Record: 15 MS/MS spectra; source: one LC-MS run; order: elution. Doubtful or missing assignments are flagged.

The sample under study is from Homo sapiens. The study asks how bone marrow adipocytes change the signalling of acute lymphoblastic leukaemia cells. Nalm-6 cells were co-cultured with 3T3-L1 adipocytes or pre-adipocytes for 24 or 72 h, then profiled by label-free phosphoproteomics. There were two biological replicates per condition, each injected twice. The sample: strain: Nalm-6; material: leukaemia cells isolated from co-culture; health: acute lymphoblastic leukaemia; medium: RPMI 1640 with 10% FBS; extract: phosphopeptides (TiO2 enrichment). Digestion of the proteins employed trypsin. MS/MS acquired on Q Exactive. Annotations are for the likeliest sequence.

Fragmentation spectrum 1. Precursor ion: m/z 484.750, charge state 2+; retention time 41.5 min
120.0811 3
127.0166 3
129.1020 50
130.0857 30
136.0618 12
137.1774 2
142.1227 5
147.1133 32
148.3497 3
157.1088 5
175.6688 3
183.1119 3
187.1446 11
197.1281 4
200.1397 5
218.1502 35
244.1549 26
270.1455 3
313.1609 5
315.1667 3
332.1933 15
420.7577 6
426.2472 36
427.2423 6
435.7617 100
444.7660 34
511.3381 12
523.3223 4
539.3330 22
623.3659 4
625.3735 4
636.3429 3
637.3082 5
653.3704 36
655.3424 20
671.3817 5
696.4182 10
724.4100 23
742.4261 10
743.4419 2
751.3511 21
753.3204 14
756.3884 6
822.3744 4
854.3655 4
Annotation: 129.1020 [y1-H2O]; 130.0857 [y1-NH3]; 147.1133 [y1]; 200.1397 [y2-H2O]; 218.1502 [y2]; 313.1609 [b3-H3PO4]; 315.1667 [y3-NH3]; 332.1933 [y3]; 426.2472 [b4-H3PO4]; 435.7617 [precursor-H3PO4^2]; 539.3330 [b5-H3PO4]; 637.3082 [b5]; 653.3704 [b6-H3PO4]; 724.4100 [b7-H3PO4]; 751.3511 [b6]
Match: RSS[Phospho]LLNAK (prob. 60%); alternatively RS[Phospho]SLLNAK (prob. 35%)
Observed mass: 967.485 Da

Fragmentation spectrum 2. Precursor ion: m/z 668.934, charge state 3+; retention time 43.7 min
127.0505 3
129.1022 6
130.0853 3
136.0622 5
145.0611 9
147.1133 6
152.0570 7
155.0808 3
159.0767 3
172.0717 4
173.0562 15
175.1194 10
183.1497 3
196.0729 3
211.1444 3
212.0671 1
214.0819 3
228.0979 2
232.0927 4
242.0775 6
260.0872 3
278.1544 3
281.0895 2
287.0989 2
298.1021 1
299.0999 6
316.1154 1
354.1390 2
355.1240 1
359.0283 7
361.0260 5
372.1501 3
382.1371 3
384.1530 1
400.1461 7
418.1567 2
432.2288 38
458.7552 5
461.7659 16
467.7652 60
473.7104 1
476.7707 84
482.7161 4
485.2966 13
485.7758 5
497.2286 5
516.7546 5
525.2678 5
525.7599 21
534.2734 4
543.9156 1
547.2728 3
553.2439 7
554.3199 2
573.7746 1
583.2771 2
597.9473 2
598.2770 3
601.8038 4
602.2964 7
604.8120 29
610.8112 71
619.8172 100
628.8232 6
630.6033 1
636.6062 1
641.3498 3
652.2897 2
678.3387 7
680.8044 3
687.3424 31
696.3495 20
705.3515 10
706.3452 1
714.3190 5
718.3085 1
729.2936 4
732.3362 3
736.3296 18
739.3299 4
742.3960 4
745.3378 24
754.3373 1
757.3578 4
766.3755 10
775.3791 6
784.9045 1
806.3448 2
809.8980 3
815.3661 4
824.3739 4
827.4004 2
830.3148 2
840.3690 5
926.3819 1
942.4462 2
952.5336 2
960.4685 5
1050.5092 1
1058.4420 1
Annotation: 129.1022 [y1-H2O]; 130.0853 [y1-NH3]; 145.0611 [a2]; 147.1133 [y1]; 173.0562 [b2]; 232.0927 [a3]; 242.0775 [b3-H2O]; 260.0872 [b3]; 278.1544 [y2]; 299.0999 [b4-H2O]; 400.1461 [b5-H2O]; 418.1567 [b5]; 432.2288 [y4]; 482.7161 [b10-H3PO4^2]; 732.3362 [y8-H3PO4]; 745.3378 [y14-H3PO4^2]; 824.3739 [y16-H3PO4^2]; 830.3148 [y8]
Match: DGSGTPSRHS[Phospho]LSGSS[Phospho]PGMK (prob. 45%); alternatively DGSGTPS[Phospho]RHSLSGSS[Phospho]PGMK (prob. 10%); alternatively DGSGTPSRHS[Phospho]LS[Phospho]GSSPGMK (prob. 10%); alternatively DGSGTPSRHS[Phospho]LSGS[Phospho]SPGMK (prob. 10%)
Observed mass: 2003.780 Da

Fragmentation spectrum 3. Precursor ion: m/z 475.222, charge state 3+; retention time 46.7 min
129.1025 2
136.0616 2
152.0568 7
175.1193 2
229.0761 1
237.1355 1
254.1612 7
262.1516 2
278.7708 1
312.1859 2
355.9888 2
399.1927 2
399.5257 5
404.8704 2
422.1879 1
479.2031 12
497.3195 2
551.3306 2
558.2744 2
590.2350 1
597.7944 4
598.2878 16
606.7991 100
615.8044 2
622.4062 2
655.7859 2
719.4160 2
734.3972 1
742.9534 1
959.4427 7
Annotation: 175.1193 [y1]; 254.1612 [internal PR]; 262.1516 [y2]; 479.2031 [y4]; 551.3306 [b5]; 558.2744 [y10-H3PO4^2]; 590.2350 [y5-NH3]; 606.7991 [y11-H3PO4^2]; 655.7859 [y11^2]; 719.4160 [b7-H3PO4]; 959.4427 [y9-H3PO4]
Match: IPRPSVS[Phospho]QGC[Carbamidomethyl]SR (prob. 95%)
PTMs: phosphorylation on S7 and carbamidomethylation on C10; Molecular formula: C54H95N20O21PS; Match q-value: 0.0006; Observed mass: 1422.644 Da; Residues whose order the peaks leave open: P2-S5, V6-Q8, G9-C10

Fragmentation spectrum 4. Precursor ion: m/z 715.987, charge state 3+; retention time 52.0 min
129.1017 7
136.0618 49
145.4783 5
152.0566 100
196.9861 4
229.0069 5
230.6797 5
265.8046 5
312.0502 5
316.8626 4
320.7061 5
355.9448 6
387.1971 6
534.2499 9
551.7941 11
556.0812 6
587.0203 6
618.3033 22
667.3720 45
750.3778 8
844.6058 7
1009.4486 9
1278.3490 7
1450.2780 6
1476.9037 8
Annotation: 129.1017 [y1-H2O]; 750.3778 [y7]; 1009.4486 [y20^2]
Match: KASLQSGQEGAGDS[Phospho]PGSQFSK (prob. 30%); alternatively KAS[Phospho]LQSGQEGAGDSPGSQFSK (prob. 15%); alternatively KASLQS[Phospho]GQEGAGDSPGSQFSK (prob. 15%)
Observed mass: 2144.939 Da

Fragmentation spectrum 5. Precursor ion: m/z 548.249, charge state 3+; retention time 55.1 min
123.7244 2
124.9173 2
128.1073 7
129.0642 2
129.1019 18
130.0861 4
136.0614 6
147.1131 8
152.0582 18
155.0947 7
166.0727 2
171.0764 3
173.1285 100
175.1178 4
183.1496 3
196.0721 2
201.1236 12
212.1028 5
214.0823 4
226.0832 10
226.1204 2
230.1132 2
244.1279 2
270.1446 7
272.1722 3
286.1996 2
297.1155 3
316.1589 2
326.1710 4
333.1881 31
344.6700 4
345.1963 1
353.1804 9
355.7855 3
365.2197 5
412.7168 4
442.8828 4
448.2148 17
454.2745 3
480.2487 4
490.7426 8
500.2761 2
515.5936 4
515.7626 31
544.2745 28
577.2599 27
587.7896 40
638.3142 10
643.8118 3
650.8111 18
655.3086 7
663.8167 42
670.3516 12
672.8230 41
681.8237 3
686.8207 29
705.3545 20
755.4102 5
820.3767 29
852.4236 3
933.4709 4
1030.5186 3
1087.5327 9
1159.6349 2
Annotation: 173.1285 [a2]; 175.1178 [y1]; 201.1236 [b2]; 244.1279 [internal DK]; 270.1446 [b3-H3PO4]; 316.1589 [y3-NH3]; 326.1710 [internal PLD]; 333.1881 [y3]; 344.6700 [y6-NH3^2]; 353.1804 [y6^2]; 448.2148 [y4]; 515.5936 [precursor-H3PO4^3]; 515.7626 [y9^2]; 544.2745 [y10^2]; 577.2599 [y5]; 587.7896 [y11^2]; 638.3142 [y12^2]; 672.8230 [y13-H3PO4^2]; 705.3545 [y6]; 820.3767 [y7]; 933.4709 [y8]; 1030.5186 [y9]; 1087.5327 [y10]
Match: SIS[Phospho]TSGPLDKEDTGR (prob. 98%)
PTMs: phosphorylation on S3; Molecular formula: C63H108N19O30P; Observed mass: 1641.725 Da; Residues whose order the peaks leave open: S1-I2, T13-G14

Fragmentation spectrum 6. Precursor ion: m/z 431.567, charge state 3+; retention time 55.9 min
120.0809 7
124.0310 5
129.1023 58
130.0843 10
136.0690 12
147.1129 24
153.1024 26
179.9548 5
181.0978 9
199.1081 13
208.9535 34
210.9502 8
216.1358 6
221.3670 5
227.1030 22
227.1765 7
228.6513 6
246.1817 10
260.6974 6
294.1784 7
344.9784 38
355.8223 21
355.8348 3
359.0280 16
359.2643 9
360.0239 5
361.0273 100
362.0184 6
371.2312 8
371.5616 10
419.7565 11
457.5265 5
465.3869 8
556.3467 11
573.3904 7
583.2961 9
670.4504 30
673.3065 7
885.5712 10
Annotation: 129.1023 [y1-H2O]; 130.0843 [y1-NH3]; 147.1129 [y1]; 181.0978 [b2-H3PO4]; 246.1817 [y2]; 359.2643 [y3]; 371.2312 [y10^3]; 556.3467 [y10^2]; 573.3904 [y5]; 670.4504 [y6]; 885.5712 [y8]
Match: T[Phospho]PESKPTILVK (prob. 90%); alternatively TPES[Phospho]KPTILVK (prob. 5%)
PTMs: phosphorylation on T1; Molecular formula: C55H98N13O20P; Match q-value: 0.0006; Observed mass: 1291.679 Da; Residues whose order the peaks leave open: P2-E3, S4-K5, T7-I8

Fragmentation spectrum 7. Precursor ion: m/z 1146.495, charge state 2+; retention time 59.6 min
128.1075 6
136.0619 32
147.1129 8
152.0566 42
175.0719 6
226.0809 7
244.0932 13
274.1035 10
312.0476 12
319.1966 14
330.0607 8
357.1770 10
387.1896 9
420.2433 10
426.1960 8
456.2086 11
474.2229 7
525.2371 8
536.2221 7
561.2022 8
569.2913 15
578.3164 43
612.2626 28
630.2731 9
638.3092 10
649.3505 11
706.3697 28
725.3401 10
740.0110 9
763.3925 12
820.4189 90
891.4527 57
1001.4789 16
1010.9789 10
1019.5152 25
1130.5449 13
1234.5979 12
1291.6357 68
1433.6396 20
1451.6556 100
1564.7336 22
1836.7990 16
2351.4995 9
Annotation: 147.1129 [y1]; 175.0719 [b2]; 244.0932 [b3-H3PO4]; 274.1035 [internal SGE]; 319.1966 [y3]; 357.1770 [b4-H3PO4]; 387.1896 [internal ISGE]; 420.2433 [y4]; 578.3164 [y6]; 630.2731 [b7-H3PO4]; 649.3505 [y7]; 706.3697 [y8]; 763.3925 [y9]; 820.4189 [y10]; 891.4527 [y11]; 1019.5152 [y12]; 1130.5449 [y13-NH3]; 1234.5979 [y14]; 1291.6357 [y15]; 1433.6396 [y16-H2O]; 1451.6556 [y16]; 1564.7336 [y17]
Match: SSS[Phospho]ISGEIC[Carbamidomethyl]GSQQAGGGAGTTTAK (prob. 50%); alternatively SSSIS[Phospho]GEIC[Carbamidomethyl]GSQQAGGGAGTTTAK (prob. 40%)
Observed mass: 2290.975 Da

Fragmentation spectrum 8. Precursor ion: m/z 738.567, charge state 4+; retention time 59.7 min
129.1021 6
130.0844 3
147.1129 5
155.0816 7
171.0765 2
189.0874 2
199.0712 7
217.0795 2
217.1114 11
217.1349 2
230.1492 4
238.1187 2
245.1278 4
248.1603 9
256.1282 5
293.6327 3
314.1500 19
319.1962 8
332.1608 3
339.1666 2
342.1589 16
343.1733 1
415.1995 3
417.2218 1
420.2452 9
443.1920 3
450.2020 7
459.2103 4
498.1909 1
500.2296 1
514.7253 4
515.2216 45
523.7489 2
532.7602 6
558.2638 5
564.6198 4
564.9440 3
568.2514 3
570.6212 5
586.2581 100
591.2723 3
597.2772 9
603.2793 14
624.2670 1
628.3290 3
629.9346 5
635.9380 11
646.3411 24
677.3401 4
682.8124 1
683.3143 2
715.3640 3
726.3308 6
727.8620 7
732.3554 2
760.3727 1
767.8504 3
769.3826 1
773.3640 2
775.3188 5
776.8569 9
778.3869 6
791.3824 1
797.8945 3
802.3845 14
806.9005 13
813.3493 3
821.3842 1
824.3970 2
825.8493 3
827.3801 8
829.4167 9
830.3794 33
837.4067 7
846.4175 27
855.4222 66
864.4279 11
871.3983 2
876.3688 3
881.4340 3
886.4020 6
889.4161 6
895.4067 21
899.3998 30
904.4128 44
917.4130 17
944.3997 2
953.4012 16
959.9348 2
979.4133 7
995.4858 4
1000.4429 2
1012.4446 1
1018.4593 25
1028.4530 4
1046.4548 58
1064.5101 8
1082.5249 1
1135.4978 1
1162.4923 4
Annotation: 129.1021 [y1-H2O]; 130.0844 [y1-NH3]; 147.1129 [y1]; 155.0816 [internal PG]; 171.0765 [internal TS-H2O]; 189.0874 [internal TS]; 217.1349 [internal PF-CO]; 230.1492 [y2-H2O]; 238.1187 [internal PGT-H2O]; 245.1278 [internal PF]; 248.1603 [y2]; 256.1282 [internal PGT]; 293.6327 [b6^2]; 314.1500 [internal PFS-H2O]; 319.1962 [y3]; 332.1608 [internal PFS]; 342.1589 [b7^2]; 343.1733 [b3]; 420.2452 [y4]; 450.2020 [b9-H2O^2]; 459.2103 [b9^2]; 498.1909 [b5-NH3]; 514.7253 [b10-H2O^2]; 515.2216 [b5]; 558.2638 [a6]; 568.2514 [b6-H2O]; 586.2581 [b6]; 628.3290 [y6-H2O]; 635.9380 [y17^3]; 646.3411 [y6]; 682.8124 [y12-H3PO4^2]; 683.3143 [b7]; 715.3640 [y7-H3PO4]; 726.3308 [y13-H3PO4^2]; 775.3188 [y13^2]; 776.8569 [y14-H3PO4^2]; 802.3845 [a8]; 825.8493 [y14^2]; 827.3801 [y15-H3PO4^2]; 830.3794 [b8]; 876.3688 [y15^2]; 889.4161 [a9]; 899.3998 [b9-H2O]; 904.4128 [y17-H3PO4^2]; 917.4130 [b9]; 944.3997 [y17-H2O^2]; 953.4012 [y17^2]; 979.4133 [y9-H3PO4]; 1012.4446 [y19-H3PO4^2]; 1018.4593 [a10]; 1028.4530 [b10-H2O]; 1046.4548 [b10]
Match: RGEGDAPFSEPGTTSTQRPS[Phospho]S[Phospho]PETATK (prob. 45%); alternatively RGEGDAPFSEPGTTST[Phospho]QRPSS[Phospho]PETATK (prob. 35%); alternatively RGEGDAPFSEPGTTS[Phospho]TQRPSS[Phospho]PETATK (prob. 10%); alternatively RGEGDAPFSEPGTTST[Phospho]QRPS[Phospho]SPETATK (prob. 5%)
Observed mass: 2950.239 Da

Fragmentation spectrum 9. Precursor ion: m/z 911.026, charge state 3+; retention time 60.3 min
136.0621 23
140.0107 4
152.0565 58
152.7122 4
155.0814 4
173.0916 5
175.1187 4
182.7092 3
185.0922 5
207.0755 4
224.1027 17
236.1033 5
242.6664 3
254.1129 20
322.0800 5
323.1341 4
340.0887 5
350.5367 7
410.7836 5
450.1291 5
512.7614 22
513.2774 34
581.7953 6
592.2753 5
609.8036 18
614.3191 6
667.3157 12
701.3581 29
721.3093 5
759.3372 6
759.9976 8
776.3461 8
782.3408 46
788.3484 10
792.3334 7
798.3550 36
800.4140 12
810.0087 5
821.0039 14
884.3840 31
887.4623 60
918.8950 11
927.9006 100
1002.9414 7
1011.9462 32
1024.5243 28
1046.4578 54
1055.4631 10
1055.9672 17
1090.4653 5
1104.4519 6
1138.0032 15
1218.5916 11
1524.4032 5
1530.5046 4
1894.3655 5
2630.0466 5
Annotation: 155.0814 [b2-H2O]; 173.0916 [b2]; 175.1187 [y1]; 185.0922 [internal PS]; 322.0800 [b3-H2O]; 340.0887 [b3]; 512.7614 [y10^2]; 513.2774 [y5]; 609.8036 [y12^2]; 614.3191 [y6]; 667.3157 [y13^2]; 701.3581 [y7]; 798.3550 [y15^2]; 800.4140 [y8]; 884.3840 [y17^2]; 887.4623 [y9]; 918.8950 [y18-H2O^2]; 927.9006 [y18^2]; 1011.9462 [y20-H3PO4^2]; 1024.5243 [y10]; 1055.4631 [y21-H3PO4^2]; 1055.9672 [y21-H3PO4^2 iso1]; 1104.4519 [y21^2]; 1218.5916 [y12]
Match: ATS[Phospho]PSSS[Phospho]VSGDFDDGHHSVSTPGPSR (prob. 75%); alternatively ATS[Phospho]PSSSVS[Phospho]GDFDDGHHSVSTPGPSR (prob. 15%)
Observed mass: 2730.056 Da

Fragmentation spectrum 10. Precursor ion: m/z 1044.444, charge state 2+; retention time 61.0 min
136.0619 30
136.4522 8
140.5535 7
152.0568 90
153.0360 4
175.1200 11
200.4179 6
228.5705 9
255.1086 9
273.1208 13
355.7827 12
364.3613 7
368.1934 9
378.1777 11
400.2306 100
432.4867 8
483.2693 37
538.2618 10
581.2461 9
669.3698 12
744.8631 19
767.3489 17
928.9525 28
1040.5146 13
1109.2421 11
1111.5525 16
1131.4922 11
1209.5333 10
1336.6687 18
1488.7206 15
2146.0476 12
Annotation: 175.1200 [y1]; 255.1086 [b3-H2O]; 273.1208 [b3]; 368.1934 [b4-H2O]; 400.2306 [y3]; 483.2693 [y4-H3PO4]; 581.2461 [y4]; 669.3698 [y6-H3PO4]; 767.3489 [y6]; 1040.5146 [y9-H3PO4]; 1111.5525 [y10-H3PO4]; 1209.5333 [y10]; 1336.6687 [y12-H3PO4]
Match: QGSITS[Phospho]PQANEQSVT[Phospho]PQR (prob. 80%); alternatively QGSIT[Phospho]SPQANEQSVT[Phospho]PQR (prob. 5%)
Observed mass: 2086.873 Da

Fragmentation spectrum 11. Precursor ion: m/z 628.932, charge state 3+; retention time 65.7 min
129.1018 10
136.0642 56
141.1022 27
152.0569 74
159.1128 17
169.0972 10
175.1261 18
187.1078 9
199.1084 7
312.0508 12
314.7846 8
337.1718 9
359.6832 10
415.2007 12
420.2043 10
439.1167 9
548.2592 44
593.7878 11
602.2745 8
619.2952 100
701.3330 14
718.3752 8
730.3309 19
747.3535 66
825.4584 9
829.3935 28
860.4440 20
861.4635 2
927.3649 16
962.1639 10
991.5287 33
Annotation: 159.1128 [a2]; 169.0972 [b2-H2O]; 187.1078 [b2]; 420.2043 [y3]; 548.2592 [y4]; 602.2745 [y5-NH3]; 619.2952 [y5]; 730.3309 [y6-NH3]; 747.3535 [y6]; 860.4440 [y7]; 927.3649 [b8-H3PO4]
Match: SVS[Phospho]RGS[Phospho]YQLQAQMNR (prob. 25%); alternatively S[Phospho]VSRGS[Phospho]YQLQAQMNR (prob. 15%); alternatively SVSRGS[Phospho]Y[Phospho]QLQAQMNR (prob. 15%); alternatively S[Phospho]VS[Phospho]RGSYQLQAQMNR (prob. 15%)
Observed mass: 1883.774 Da

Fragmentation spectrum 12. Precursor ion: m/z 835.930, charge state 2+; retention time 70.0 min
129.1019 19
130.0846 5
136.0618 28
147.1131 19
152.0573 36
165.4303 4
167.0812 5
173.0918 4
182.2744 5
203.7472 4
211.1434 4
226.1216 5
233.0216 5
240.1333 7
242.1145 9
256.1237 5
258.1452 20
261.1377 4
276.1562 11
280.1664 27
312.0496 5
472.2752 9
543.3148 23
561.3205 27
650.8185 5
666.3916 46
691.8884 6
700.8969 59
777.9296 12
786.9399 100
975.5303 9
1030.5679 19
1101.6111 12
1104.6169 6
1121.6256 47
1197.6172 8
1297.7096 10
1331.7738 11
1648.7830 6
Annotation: 129.1019 [y1-H2O]; 130.0846 [y1-NH3]; 147.1131 [y1]; 173.0918 [b2]; 211.1434 [internal PL]; 242.1145 [b3-H3PO4]; 258.1452 [y2-H2O]; 276.1562 [y2]; 472.2752 [y4]; 543.3148 [y5]; 561.3205 [y10^2]; 666.3916 [y12^2]; 700.8969 [y13-H3PO4^2]; 786.9399 [precursor-H3PO4^2]; 1030.5679 [b10-H3PO4]; 1101.6111 [b11-H3PO4]; 1104.6169 [y10-NH3]; 1121.6256 [y10]; 1331.7738 [y12]
Match: TAS[Phospho]PLPLRPDAPVEK (prob. 99%)
PTMs: phosphorylation on S3; Molecular formula: C71H120N19O25P; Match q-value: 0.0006; Observed mass: 1669.845 Da; Residues whose order the peaks leave open: T1-A2, P4-L5, P6-D10, P12-V13

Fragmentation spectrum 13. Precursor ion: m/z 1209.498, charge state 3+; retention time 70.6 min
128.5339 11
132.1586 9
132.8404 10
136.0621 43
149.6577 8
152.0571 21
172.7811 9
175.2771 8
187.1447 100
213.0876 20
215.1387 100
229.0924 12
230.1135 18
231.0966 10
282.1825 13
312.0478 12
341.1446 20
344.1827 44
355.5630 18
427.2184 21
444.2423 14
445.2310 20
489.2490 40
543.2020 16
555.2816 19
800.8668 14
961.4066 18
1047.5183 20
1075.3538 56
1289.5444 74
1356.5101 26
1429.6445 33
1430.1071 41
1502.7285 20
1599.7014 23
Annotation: 187.1447 [a2]; 213.0876 [internal PD]; 215.1387 [b2]; 230.1135 [internal TQ]; 231.0966 [internal ET]; 282.1825 [internal PLA]; 341.1446 [internal QDP]; 344.1827 [b3]; 427.2184 [b4-H2O]; 445.2310 [b4]; 489.2490 [y4]; 555.2816 [b5-H2O]; 800.8668 [y15-H3PO4^2]; 961.4066 [y8]; 1430.1071 [y26-H3PO4^2]
Match: TLETQPLAPDC[Carbamidomethyl]C[Carbamidomethyl]PSDQDPAPAHPS[Phospho]PHAS[Phospho]PMNK (prob. 55%)
Observed mass: 3625.472 Da

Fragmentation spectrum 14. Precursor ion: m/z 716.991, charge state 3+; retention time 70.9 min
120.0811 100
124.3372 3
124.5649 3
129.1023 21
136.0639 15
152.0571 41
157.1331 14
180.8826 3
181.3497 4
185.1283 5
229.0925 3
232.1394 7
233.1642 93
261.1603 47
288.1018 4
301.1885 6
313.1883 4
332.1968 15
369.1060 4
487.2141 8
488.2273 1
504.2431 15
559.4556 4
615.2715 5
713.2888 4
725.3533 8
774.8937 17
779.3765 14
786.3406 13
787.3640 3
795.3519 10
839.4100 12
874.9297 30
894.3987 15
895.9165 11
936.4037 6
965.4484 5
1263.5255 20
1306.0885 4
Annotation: 120.0811 [imm(F)]; 129.1023 [y1-H2O]; 157.1331 [internal LA-CO]; 185.1283 [internal LA]; 229.0925 [internal NN]; 233.1642 [a2]; 261.1603 [b2]; 313.1883 [internal ALQ]; 332.1968 [b3]; 487.2141 [y4-NH3]; 504.2431 [y4]; 615.2715 [y5-NH3]; 779.3765 [y6]; 894.3987 [y7]; 895.9165 [y16-H3PO4^2]; 936.4037 [y16-NH3^2]; 965.4484 [y8]; 1263.5255 [y11-H3PO4]
Match: FLALQSKNS[Phospho]DADFQNNEK (prob. 75%); alternatively FLALQS[Phospho]KNSDADFQNNEK (prob. 10%)
Observed mass: 2147.951 Da

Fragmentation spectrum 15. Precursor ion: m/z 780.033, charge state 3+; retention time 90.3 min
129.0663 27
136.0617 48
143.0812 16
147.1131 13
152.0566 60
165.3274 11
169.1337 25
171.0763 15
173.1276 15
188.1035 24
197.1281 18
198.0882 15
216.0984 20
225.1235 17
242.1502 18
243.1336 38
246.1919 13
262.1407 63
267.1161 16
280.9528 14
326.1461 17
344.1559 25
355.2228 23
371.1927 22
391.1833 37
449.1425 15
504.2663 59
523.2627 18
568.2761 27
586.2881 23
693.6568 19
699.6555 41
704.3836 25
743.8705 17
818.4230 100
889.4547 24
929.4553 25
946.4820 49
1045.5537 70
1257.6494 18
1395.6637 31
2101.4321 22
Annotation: 147.1131 [y1]; 188.1035 [a2]; 198.0882 [b2-H2O]; 216.0984 [b2]; 225.1235 [internal IE-H2O]; 242.1502 [internal QI]; 243.1336 [internal IE]; 262.1407 [y2]; 326.1461 [b3-H2O]; 344.1559 [b3]; 371.1927 [internal QIE]; 391.1833 [y3]; 504.2663 [y4]; 568.2761 [b5-H2O]; 586.2881 [b5]; 704.3836 [y6]; 818.4230 [y7]; 929.4553 [y8-NH3]; 946.4820 [y8]; 1045.5537 [y9]; 1257.6494 [y11]
Match: NTQIELQSS[Phospho]PDVQNSLLEDK (prob. 75%); alternatively NTQIELQS[Phospho]SPDVQNSLLEDK (prob. 20%)
Observed mass: 2337.077 Da